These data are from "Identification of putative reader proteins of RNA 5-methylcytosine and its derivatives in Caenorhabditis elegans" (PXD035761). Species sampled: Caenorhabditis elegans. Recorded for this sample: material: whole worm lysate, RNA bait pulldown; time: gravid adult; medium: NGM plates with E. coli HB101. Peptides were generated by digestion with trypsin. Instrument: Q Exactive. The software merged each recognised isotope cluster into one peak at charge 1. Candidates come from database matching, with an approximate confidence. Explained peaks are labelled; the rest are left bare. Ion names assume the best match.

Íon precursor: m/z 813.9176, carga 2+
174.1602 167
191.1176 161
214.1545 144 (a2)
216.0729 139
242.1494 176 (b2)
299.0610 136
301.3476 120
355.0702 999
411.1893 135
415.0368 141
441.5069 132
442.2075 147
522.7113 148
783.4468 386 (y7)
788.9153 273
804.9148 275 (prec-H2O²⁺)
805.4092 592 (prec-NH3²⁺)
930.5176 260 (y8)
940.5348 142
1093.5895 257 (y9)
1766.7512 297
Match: QLEYYFGNINLPR (0.90)
Modifications: none; Formula: C76H111N19O21; Calculated mass: 1625.8202 Da; Error: +0.3 ppm; Share of listed intensity explained: 40%; Backbone bonds with an ion: 4 of 12; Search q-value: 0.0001; Species: Caenorhabditis elegans; Neutral mass: 1625.821 Da